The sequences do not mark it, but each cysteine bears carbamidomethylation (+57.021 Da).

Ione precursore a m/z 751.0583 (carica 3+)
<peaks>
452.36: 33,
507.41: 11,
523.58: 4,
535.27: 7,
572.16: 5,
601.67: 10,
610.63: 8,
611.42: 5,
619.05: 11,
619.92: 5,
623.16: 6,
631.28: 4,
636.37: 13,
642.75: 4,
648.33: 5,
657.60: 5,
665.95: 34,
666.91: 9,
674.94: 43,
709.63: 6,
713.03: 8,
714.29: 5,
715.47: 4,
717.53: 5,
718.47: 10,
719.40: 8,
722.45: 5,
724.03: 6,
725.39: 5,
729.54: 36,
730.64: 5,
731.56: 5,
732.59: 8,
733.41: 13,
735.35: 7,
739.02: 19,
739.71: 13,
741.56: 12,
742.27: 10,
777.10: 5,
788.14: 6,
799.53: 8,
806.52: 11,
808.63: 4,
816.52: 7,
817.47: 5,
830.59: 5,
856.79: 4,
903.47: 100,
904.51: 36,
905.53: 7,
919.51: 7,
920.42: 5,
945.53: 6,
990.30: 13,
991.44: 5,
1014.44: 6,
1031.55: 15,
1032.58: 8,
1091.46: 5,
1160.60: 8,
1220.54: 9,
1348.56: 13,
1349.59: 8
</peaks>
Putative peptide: VKDQTFAEATEQPGITFVAAK
Conf.: confident
PTMs: none | Molecular formula: C101H159N25O33 | Order not fixed by the main ion series: V1-E8, G14-I15, F17-K21
Peak identities: [(452.36, "y9^2"), (507.41, "y10-H2O^2"), (535.27, "y5"), (601.67, "b11-H2O^2"), (610.63, "b11^2"), (631.28, "y12^2"), (636.37, "y6"), (665.95, "b12-H2O^2"), (674.94, "b12^2"), (806.52, "y8"), (903.47, "y9"), (904.51, "y9 M+1"), (919.51, "b8"), (920.42, "b8 M+1"), (990.30, "b9"), (991.44, "b9 M+1"), (1031.55, "y10"), (1032.58, "y10 M+1"), (1091.46, "b10"), (1160.60, "y11"), (1220.54, "b11"), (1348.56, "b12"), (1349.59, "b12 M+1")]

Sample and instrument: The sample is from Magallana gigas. Sample details: material: gill mitochondria; extract: phosphoprotein-enriched mitochondrial proteins. Protease used: trypsin. Fragment masses are of low resolution, good to about 0.5 m/z.